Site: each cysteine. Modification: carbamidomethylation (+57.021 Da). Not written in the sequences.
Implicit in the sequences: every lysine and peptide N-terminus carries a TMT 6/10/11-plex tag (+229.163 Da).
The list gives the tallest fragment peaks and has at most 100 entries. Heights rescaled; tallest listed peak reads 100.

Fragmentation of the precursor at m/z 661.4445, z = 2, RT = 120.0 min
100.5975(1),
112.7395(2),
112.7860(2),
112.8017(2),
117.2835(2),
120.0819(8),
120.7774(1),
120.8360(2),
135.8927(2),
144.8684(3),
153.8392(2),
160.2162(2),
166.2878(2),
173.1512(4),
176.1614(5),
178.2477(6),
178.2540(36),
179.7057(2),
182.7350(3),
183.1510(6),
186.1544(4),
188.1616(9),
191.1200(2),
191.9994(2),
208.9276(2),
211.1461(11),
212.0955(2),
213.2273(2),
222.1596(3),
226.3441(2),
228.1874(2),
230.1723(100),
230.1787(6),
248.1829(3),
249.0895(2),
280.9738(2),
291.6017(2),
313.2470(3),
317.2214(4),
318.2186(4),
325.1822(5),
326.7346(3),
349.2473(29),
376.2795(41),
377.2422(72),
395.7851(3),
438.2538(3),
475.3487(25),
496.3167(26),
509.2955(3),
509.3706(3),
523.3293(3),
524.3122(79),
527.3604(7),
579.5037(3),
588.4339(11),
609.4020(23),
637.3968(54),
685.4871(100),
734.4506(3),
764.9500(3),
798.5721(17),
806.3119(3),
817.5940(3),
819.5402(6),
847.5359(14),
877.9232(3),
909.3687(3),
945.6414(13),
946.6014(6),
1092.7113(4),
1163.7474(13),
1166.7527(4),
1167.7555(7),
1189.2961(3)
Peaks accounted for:
  376.2795 y1 +K
  475.3487 y2 +V
  588.4339 y3 +L
  685.4871 y4 +P
  798.5721 y5 +L
  945.6414 y6 +F
  377.2422 b1 +F
  524.3122 b2 +F
  637.3968 b3 +L
  734.4506 b4 +P
  847.5359 b5 +L
  946.6014 b6 +V
  349.2473 a1
  496.3167 a2
  609.4020 a3
  819.5402 a5
  183.1510 internal LP-CO
  211.1461 internal LP
  120.0819 Imm-F
  230.1723 intact tag
First choice: FFLPLVK (prob. 0.99)
Modifications: only the fixed ones
Molecular formula: C62[13C]8H110N10[15N]2O12
Theoretical neutral mass: 1320.8575 Da
Cleavages seen: 6 of 6
Taxon: Desulfitobacterium hafniense
Stretches of unproven order: none

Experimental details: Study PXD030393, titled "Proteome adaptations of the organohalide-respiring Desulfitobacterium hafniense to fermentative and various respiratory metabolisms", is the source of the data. organism=Desulfitobacterium hafniense DCB-2. Sample details: strain: DCB-2; material: cells; extract: OFF-Gel peptide fraction; fraction: 12. Proteins were cut into peptides with trypsin. MS/MS on Orbitrap Fusion Lumos, fragmentation by HCD.